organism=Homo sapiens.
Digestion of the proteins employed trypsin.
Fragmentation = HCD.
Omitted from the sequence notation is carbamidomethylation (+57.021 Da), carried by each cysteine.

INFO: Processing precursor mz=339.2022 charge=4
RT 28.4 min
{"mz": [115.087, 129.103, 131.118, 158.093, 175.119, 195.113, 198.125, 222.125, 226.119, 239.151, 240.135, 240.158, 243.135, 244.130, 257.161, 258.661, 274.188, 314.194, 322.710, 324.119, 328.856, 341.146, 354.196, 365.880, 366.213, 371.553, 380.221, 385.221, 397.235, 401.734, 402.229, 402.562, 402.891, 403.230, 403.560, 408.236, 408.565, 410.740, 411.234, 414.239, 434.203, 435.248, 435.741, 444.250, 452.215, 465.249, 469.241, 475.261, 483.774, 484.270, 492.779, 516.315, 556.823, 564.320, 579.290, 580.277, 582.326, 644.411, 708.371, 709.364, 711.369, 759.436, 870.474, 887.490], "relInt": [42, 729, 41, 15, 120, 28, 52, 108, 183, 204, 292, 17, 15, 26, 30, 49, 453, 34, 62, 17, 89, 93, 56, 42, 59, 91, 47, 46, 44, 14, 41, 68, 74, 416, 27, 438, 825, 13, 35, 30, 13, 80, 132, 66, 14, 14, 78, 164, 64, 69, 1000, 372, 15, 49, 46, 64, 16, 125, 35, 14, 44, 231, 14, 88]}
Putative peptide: LQKPQDKLEVR 0.99
Modified residues: none
Molecular formula: C59H104N18O18
Monoisotopic mass: 1352.7776 Da
Matched intensity: 55%
From protein: Phospholipase B1, membrane-associated (PLB1, Q6P1J6)
Protein positions: 353-363
Observed mass: 1352.780 Da
Assigned peaks:
- 175.119: y1 +R
- 274.188: y2 +V
- 403.230: y3 +E
- 516.315: y4 +L
- 258.661: y4^2
- 644.411: y5 +K
- 322.710: y5^2
- 759.436: y6 +D
- 380.221: y6^2
- 887.490: y7 +Q
- 444.250: y7^2
- 492.779: y8^2 +P
- 328.856: y8^3
- 556.823: y9^2 +K
- 371.553: y9^3
- 414.239: y10^3 +Q
- 158.093: y1-NH3
- 257.161: y2-NH3
- 385.221: y3-H2O
- 314.194: y5-NH3^2
- 870.474: y7-NH3
- 435.248: y7-H2O^2
- 435.741: y7-NH3^2
- 483.774: y8-H2O^2
- 484.270: y8-NH3^2
- 410.740: b7-H2O^2
- 411.234: b7-NH3^2
- 198.125: internal PQ-CO
- 226.119: internal PQ
- 243.135: internal LE
- 244.130: internal DK
- 341.146: internal PQD
- 469.241: internal KPQD
- 582.326: internal PQDKL
- 711.369: internal PQDKLE